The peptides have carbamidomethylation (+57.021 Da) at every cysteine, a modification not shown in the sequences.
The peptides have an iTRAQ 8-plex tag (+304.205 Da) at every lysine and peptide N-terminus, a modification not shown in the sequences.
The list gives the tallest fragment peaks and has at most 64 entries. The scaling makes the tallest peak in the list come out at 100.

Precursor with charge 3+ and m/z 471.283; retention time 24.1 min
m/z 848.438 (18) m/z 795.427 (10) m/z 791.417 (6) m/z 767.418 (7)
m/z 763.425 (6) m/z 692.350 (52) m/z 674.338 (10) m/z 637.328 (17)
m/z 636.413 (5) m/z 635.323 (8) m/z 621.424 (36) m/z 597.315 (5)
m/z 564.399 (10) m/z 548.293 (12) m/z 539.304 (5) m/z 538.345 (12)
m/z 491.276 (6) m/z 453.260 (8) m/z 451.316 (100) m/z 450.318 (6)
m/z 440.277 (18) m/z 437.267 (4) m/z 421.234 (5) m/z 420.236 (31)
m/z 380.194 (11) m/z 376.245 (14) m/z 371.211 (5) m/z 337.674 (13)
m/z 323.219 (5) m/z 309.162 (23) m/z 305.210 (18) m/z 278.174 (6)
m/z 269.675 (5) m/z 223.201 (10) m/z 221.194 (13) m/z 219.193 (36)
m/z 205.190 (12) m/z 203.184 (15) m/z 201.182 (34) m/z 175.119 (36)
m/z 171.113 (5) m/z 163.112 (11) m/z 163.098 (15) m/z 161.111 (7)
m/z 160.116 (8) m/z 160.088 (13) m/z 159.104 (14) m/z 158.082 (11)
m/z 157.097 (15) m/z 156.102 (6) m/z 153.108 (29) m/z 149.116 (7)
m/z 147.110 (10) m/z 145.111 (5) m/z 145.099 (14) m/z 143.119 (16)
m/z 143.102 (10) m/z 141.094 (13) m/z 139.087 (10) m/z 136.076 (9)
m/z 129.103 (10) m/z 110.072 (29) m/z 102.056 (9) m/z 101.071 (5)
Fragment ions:
m/z 451.316: y1 +K
m/z 564.399: y2 +L
m/z 621.424: y3 +G
m/z 420.236: b1 +D
m/z 548.293: b2 +Q
m/z 635.323: b3 +S
m/z 692.350: b4 +G
m/z 791.417: b5 +V
m/z 848.438: b6 +G
m/z 674.338: b4-H2O
m/z 763.425: a5
m/z 101.071: immonium Q
m/z 305.210: cleaved tag
Peptide call: DQSGVGLK
Probability: 99%
Theoretical neutral mass: 1410.8292 Da | Share of listed intensity explained: 34% | Cleavages seen: 7 of 7 | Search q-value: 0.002 | From protein: 8-lipoxygenase (C7M84_000463, A0A423TWI3) | Organism: Penaeus vannamei | Neutral mass: 1410.827 Da

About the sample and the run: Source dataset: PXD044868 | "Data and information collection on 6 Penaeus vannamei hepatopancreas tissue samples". The sample under study is from Penaeus vannamei. Sample details: material: hepatopancreas; treatment: white spot syndrome virus infection; time: 12 h post infection. Peptides were produced with trypsin as the protease. Spectrometer: Q Exactive HF.